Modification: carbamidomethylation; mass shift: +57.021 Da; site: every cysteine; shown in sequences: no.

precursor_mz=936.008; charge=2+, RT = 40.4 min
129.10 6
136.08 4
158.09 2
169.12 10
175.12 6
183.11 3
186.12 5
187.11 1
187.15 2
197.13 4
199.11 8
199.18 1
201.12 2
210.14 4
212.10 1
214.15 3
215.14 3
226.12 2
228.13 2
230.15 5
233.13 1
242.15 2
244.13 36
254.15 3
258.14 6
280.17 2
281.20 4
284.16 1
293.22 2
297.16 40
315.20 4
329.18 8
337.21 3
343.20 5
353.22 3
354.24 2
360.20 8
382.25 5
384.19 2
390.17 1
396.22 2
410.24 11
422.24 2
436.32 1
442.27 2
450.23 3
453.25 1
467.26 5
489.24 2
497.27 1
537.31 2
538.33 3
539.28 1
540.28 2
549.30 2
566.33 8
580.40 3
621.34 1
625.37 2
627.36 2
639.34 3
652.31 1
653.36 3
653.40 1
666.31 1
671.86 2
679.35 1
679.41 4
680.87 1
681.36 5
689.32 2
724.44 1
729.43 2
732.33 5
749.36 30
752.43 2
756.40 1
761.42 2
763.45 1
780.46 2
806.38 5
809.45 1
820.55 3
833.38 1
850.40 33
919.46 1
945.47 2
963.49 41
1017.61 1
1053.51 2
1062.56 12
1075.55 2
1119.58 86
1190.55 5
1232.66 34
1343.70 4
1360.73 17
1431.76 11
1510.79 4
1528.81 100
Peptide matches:
1. SGVVPAQIGVITPYEGQR, confident
Calculated mass: 1869.9949 Da
Explained intensity: 79%
Cleavages seen: 14 of 17
Protein match: Uncharacterized protein (LOC112273254, A0A2K1IVG6)
Residues: 849-866
Residues the ladder does not order: S1-V3, G16-Q17
Assigned peaks: 175.12 y1 +R | 360.20 y3 +GQ | 489.24 y4 +E | 652.31 y5 +Y | 749.36 y6 +P | 850.40 y7 +T | 963.49 y8 +I | 1062.56 y9 +V | 1119.58 y10 +G | 1232.66 y11 +I | 1360.73 y12 +Q | 680.87 y12++ | 1431.76 y13 +A | 1528.81 y14 +P | 244.13 b3 +SGV | 343.20 b4 +V | 639.34 b7 +PAQ | 752.43 b8 +I | 809.45 b9 +G | 158.09 y1-NH3 | 732.33 y6-NH3 | 833.38 y7-NH3 | 945.47 y8-H2O | 1343.70 y12-NH3 | 671.86 y12-H2O++ | 1510.79 y14-H2O | 756.40 y14-NH3++ | 226.12 b3-H2O | 422.24 b5-H2O | 621.34 b7-H2O | 315.20 a4 | 724.44 a8 | 187.15 internal IT-CO | 197.13 internal VP | 199.11 internal TP | 214.15 internal QI-CO | 215.14 internal IT | 242.15 internal QI | 297.16 internal PAQ | 353.22 internal GVVP | 390.17 internal PYE | 396.22 internal VPAQ | 410.24 internal PAQI | 467.26 internal PAQIG | 566.33 internal PAQIGV | 136.08 imm(Y)

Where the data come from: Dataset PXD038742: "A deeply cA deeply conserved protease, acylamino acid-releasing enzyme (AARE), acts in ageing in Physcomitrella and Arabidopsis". Cleaved with trypsin. Analysis was carried out on Q Exactive.